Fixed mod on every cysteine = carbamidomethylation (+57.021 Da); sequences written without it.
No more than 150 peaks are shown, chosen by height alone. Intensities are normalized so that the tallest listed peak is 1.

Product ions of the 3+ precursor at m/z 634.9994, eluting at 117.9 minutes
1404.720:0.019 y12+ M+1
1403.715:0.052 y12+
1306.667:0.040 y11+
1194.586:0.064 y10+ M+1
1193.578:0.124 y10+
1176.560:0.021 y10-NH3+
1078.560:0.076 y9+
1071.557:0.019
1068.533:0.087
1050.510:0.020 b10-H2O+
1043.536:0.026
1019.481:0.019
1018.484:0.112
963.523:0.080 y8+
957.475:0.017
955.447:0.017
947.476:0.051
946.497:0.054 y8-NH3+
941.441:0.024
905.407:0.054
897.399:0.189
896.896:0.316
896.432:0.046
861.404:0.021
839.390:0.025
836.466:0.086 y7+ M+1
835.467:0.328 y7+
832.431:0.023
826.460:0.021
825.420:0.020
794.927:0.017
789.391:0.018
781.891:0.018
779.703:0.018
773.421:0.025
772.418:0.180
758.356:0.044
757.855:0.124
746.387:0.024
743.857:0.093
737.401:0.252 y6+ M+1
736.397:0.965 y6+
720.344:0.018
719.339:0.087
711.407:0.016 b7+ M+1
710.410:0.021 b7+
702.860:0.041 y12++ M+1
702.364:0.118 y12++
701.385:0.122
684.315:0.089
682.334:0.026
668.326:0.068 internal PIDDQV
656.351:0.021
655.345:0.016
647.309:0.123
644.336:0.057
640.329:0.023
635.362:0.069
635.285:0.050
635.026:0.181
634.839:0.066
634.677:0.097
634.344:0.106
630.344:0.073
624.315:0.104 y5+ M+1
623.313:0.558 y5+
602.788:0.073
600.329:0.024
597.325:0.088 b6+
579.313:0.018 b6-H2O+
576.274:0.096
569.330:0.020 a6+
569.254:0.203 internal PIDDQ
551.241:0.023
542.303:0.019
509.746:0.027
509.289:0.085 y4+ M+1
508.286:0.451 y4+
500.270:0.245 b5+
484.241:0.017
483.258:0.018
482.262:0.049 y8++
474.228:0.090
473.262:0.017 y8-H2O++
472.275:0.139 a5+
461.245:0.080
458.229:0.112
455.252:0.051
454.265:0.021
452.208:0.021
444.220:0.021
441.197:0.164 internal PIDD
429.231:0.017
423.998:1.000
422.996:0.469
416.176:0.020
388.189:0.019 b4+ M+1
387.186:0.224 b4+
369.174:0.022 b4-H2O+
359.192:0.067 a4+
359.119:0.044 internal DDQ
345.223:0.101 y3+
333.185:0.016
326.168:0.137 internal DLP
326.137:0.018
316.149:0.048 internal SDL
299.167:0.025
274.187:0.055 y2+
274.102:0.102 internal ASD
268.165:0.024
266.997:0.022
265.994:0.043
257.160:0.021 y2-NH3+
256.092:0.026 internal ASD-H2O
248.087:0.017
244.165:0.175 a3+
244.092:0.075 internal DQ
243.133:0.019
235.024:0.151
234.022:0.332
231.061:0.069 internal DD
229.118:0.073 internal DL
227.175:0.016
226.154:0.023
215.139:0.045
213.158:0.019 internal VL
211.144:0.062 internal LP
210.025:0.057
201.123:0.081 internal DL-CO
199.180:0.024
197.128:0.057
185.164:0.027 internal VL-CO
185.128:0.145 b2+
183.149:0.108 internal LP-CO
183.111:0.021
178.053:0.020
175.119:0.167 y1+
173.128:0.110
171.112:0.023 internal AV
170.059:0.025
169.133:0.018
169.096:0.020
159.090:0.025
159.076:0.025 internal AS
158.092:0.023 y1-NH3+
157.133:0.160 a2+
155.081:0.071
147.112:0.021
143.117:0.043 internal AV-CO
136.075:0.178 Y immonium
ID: IASDLPIDDQVLDYAVR [50%]; IASDLPLDDQVLDYAVR [50%]
These differ only by I and L, which have the same mass.
Neutral mass: 1901.976 Da

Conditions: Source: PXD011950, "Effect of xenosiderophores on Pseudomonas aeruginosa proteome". The biological source of the sample is Pseudomonas aeruginosa PAO1. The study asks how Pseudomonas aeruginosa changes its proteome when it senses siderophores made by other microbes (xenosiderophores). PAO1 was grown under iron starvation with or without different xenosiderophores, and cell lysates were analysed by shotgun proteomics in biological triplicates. Recorded for this sample: strain: PAO1; material: cell lysate; medium: iron-starvation medium. Protein cleavage by trypsin. Measurements were performed with Q Exactive as the instrument.